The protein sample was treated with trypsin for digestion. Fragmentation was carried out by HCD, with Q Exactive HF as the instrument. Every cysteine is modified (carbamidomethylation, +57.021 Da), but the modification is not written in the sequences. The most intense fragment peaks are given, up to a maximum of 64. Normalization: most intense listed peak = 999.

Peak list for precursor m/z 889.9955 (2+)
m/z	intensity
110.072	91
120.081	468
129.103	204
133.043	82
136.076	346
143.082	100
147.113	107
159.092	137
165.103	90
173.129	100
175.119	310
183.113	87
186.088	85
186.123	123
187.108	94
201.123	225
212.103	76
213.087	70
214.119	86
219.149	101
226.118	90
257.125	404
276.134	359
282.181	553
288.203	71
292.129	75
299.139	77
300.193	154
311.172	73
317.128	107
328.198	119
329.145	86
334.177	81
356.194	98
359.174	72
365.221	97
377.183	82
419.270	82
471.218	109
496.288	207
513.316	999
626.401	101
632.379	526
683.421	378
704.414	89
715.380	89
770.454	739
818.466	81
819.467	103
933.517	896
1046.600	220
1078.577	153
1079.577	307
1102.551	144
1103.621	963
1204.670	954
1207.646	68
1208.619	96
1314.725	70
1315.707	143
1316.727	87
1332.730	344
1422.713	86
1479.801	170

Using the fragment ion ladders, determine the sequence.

The precursor ion (m/z 889.9955, charge 2+) has a neutral mass of 1777.976 Da.

In the y series, reading runs from the C-terminus and begins at water plus a proton (19.018):
y1 175.119: +156.101 = R
y2 288.203: +113.084 = L/I
y4 513.316: +225.113 = a gap that could be P + Q
y5 626.401: +113.085 = L/I
y6 683.421: +57.020 = G
y7 770.454: +87.033 = S
y8 933.517: +163.063 = Y
y9 1046.600: +113.083 = L/I
y10 1103.621: +57.021 = G
y11 1204.670: +101.049 = T
y12 1332.730: +128.060 = Q
y13 1479.801: +147.071 = F
Interval from the last y ion to the full peptide (MH+): 299.18 = a gap that could be L/I + W

Starting from a proton (1.007), the b series reads from the N-terminus:
b2 201.123: +200.116 = a gap that could be L/I + S, or T + V
b3 300.193: +99.070 = V

Reading, N- to C-terminus: [200.116]VFQTGLYSGL[225.113]LR (unresolved stretches are given as masses). Mass does not tell L from I, so L stands for either.

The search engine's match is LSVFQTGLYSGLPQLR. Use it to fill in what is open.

200.116: LS, 200.116 by calculation
225.113: PQ, 225.111 by calculation
Whole peptide: calculated 1777.973 Da, measured 1777.976.

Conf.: 0.99
Assignments:
y1	175.119
y2	288.203
y4	513.316
y5	626.401
y6	683.421
y7	770.454
y8	933.517
y9	1046.600
y10	1103.621
y11	1204.670
y12	1332.730
y13	1479.801
b2	201.123
b3	300.193
y4-NH3	496.288
y12-H2O	1314.725
y12-NH3	1315.707
b2-H2O	183.113
b3-H2O	282.181
b7-H2O	715.380
a2	173.129
int. SV	187.108
int. PQ	226.118
int. FQ	276.134
int. SVF	334.177
int. FQT-H2O	359.174
int. FQT	377.183
Imm-F	120.081
Imm-Y	136.076